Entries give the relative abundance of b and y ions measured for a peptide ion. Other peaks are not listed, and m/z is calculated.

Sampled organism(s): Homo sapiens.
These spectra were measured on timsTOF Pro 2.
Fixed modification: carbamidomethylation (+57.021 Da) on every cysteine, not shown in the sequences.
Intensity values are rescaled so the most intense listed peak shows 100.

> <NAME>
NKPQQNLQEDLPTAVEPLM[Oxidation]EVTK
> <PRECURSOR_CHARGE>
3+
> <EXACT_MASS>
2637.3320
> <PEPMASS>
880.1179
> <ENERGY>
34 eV
|M/Z|relative abundance|label|
|---|---|---|
|340.198|35|b3|
|417.225|54|y7++|
|598.289|81|b10++|
|623.307|28|y5|
|654.831|98|b11++|
|665.850|66|y12++|
|703.357|21|b12++|
|722.392|18|y13++|
|753.881|100|b13++|
|789.400|29|b14++|
|823.442|29|b7|
|833.444|48|y7|
|838.934|19|b15++|
|903.455|42|b16++|
|908.456|10|y16++|
|962.486|32|y8|
|1061.555|42|y9|
|1132.592|28|y10|
|1195.570|14|b10|
|1246.620|12|b22++|
|1308.654|41|b11|
|1330.692|32|y12|
$$$$

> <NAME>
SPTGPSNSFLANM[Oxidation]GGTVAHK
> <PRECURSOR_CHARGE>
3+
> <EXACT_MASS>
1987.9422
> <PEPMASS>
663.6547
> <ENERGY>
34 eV
|M/Z|relative abundance|label|
|---|---|---|
|286.140|75|b3|
|355.209|38|y3|
|440.214|32|b5|
|454.277|28|y4|
|465.727|100|y9++|
|501.245|79|y10++|
|612.346|63|y6|
|631.322|52|y12++|
|641.289|54|b7|
|669.368|29|y7|
|728.321|86|b8|
|816.403|56|y8|
|852.412|61|y17++|
|875.389|24|b9|
|902.936|59|y18++|
|930.446|73|y9|
|951.462|50|y19++|
|988.473|67|b10|
|1001.483|38|y10|
|1059.510|29|b11|
$$$$

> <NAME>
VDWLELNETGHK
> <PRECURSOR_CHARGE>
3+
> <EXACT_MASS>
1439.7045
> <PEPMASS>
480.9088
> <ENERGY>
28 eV
|M/Z|relative abundance|label|
|---|---|---|
|442.241|46|y4|
|571.283|46|y5|
|671.325|100|y11++|
|685.326|43|y6|
|798.410|28|y7|
|870.436|30|b7|
|927.453|28|y8|
|1040.537|14|y9|
$$$$

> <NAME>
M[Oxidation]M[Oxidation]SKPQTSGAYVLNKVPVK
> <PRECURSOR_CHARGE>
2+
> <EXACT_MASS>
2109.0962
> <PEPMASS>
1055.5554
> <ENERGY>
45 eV
|M/Z|relative abundance|label|
|---|---|---|
|343.234|77|y3|
|442.302|79|y4|
|510.205|79|b4|
|570.397|100|y5|
|797.524|70|y7|
|980.418|14|b9|
|1051.455|34|b10|
|1600.906|36|y15|
$$$$

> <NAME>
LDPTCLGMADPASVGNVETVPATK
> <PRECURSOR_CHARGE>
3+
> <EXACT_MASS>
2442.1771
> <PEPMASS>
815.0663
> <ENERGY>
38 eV
|M/Z|relative abundance|label|
|---|---|---|
|248.160|57|y2|
|416.250|90|y4|
|427.219|46|b4|
|515.319|47|y5|
|587.249|47|b5|
|601.325|59|y12++|
|616.366|39|y6|
|685.370|64|y14++|
|700.333|45|b6|
|745.409|74|y7|
|757.355|18|b7|
|844.477|29|y8|
|872.433|53|y18++|
|888.395|100|b8|
|958.520|60|y9|
|959.432|28|b9|
|1015.542|58|y10|
|1074.459|29|b10|
|1114.610|27|y11|
|1201.642|26|y12|
|1242.549|46|b12|
|1272.679|18|y13|
$$$$

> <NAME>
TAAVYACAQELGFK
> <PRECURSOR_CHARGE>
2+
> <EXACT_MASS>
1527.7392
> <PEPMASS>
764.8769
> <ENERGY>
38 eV
|M/Z|relative abundance|label|
|---|---|---|
|244.129|100|b3|
|343.198|82|b4|
|351.203|52|y3|
|506.261|54|b5|
|577.298|47|b6|
|593.329|26|y5|
|721.388|56|y6|
|792.425|45|y7|
|952.456|42|y8|
|1023.493|41|y9|
|1065.467|20|b10|
|1186.556|22|y10|
|1285.625|22|y11|
$$$$

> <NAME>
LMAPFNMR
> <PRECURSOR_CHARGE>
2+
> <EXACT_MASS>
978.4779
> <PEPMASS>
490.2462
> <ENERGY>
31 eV
|M/Z|relative abundance|label|
|---|---|---|
|245.132|25|b2|
|316.169|29|b3|
|420.202|17|y3|
|567.271|30|y4|
|664.324|100|y5|
|735.361|47|y6|
|866.401|27|y7|
$$$$

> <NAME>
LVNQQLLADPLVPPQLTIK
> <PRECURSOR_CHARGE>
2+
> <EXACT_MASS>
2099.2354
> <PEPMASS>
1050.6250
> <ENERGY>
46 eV
|M/Z|relative abundance|label|
|---|---|---|
|583.320|81|b5|
|696.404|53|b6|
|796.493|100|y7|
|809.488|21|b7|
|995.552|53|b9|
|1105.698|54|y10|
|1220.725|53|y11|
|1304.757|68|b12|
|1404.846|55|y13|
$$$$